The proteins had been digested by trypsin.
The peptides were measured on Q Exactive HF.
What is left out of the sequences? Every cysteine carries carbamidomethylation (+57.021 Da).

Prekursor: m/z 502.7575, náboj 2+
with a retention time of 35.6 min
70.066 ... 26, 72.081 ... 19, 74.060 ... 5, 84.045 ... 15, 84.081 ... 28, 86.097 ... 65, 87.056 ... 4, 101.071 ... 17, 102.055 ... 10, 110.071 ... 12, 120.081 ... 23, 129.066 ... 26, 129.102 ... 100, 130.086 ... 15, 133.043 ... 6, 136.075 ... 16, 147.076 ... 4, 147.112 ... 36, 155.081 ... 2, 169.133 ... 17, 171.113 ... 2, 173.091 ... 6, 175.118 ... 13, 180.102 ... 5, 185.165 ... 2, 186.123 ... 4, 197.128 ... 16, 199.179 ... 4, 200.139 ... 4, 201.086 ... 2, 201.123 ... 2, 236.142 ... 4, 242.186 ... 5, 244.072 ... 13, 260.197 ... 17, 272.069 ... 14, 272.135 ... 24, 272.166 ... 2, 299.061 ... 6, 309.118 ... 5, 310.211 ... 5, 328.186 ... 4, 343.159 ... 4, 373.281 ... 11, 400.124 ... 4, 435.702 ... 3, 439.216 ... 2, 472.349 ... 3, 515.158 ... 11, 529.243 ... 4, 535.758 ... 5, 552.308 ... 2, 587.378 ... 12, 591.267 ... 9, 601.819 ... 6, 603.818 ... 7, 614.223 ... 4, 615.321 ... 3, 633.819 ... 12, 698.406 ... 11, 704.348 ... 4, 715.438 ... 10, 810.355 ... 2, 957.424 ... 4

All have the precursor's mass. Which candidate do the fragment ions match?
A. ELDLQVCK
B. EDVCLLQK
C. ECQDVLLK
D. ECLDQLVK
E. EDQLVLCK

The peptide is ECQDVLLK (C). Matched b and y ions by option: 1 for A, 1 for B, 6 for C, 2 for D and 1 for E.

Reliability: 99%
Annotated peaks: y(1) 147.112, y(2) 260.197, y(3) 373.281, y(4) 472.349, y(5) 587.378, y(6) 715.438, y(1)-18 129.102, y(1)-17 130.086, y(2)-18 242.186, y(6)-17 698.406, b(2)-18 272.069, b(3)-18 400.124, b(4)-18 515.158, b(5)-18 614.223, a(1) 102.055, DVL internal 328.186, QDV internal 343.159, imm. V 72.081, imm. E-18 84.045, imm. K-17 84.081, imm. L/I 86.097, imm. Q 101.071, imm. C(cam) 133.043